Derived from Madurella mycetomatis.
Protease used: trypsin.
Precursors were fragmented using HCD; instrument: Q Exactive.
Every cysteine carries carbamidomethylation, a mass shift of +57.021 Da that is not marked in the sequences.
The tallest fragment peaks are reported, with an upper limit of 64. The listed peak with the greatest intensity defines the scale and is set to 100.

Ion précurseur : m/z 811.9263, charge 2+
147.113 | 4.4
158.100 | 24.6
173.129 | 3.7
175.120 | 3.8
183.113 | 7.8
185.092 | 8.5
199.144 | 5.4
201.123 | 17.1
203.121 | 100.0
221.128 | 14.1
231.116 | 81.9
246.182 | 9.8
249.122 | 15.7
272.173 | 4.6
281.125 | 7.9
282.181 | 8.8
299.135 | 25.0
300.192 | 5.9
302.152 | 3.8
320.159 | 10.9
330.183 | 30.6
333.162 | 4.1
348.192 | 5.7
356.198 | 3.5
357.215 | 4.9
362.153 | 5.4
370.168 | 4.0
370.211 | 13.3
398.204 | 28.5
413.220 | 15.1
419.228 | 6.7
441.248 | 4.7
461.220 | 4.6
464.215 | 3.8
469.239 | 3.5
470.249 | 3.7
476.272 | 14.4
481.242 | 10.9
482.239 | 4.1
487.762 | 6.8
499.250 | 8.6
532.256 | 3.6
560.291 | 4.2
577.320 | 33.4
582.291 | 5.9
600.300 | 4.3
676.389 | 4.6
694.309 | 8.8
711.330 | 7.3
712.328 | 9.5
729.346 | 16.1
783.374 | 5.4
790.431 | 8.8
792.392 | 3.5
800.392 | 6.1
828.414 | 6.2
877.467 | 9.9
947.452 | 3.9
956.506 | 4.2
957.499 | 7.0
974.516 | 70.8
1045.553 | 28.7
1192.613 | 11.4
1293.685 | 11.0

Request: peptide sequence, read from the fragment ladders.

The precursor m/z of 811.9263 at charge 2+ translates to a neutral mass of 1621.838 Da.

y ions, from the C-terminus, starting at water plus a proton (19.018):
y1 147.113: +128.095 = K
y2 246.182: +99.069 = V
y4 476.272: +230.090 = a gap that could be E + T, or M + V
y5 577.320: +101.048 = T
y6 676.389: +99.069 = V
y7 790.431: +114.042 = N
y8 877.467: +87.036 = S
y9 974.516: +97.049 = P
y10 1045.553: +71.037 = A
y11 1192.613: +147.060 = F
Last y -> MH+ (whole peptide): 430.23 = an unread stretch

b series (read from the N-terminus; start 1.007, a proton):
b2 231.116: +230.109 = a gap that could be E + T, or M + V
b3 330.183: +99.067 = V

Joining the ladders at b 330.183 and y 1192.613: 101.06 = T

Together the steps give [gap 230.109]VTFAPSNVT[gap 230.090]VK, with each open stretch written as its mass.

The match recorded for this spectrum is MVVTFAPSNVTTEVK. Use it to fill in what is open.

- MV: calculated 230.109, observed 230.109
- TE: calculated 230.090, observed 230.090
Total: 1621.839 Da calculated, 1621.838 Da from the precursor.

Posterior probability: 99%
What each peak is: 147.113: y1; 173.129: int VT-28; 183.113: int VT-18; 185.092: int PS; 199.144: int VV; 201.123: int VT; 203.121: a2; 221.128: int TF-28; 231.116: b2; 246.182: y2; 249.122: int TF; 281.125: int PSN-18; 282.181: int VVT-18; 299.135: int PSN; 300.192: int VVT; 302.152: int TFA-18; 320.159: int TFA; 330.183: b3; 348.192: int VTF; 357.215: y3-18; 398.204: int PSNV; 413.220: b4-18; 419.228: int VTFA; 476.272: y4; 487.762: y9^2+; 499.250: int PSNVT; 560.291: b5-18; 577.320: y5; 600.300: int PSNVTT; 676.389: y6; 790.431: y7; 877.467: y8; 956.506: y9-18; 974.516: y9; 1045.553: y10; 1192.613: y11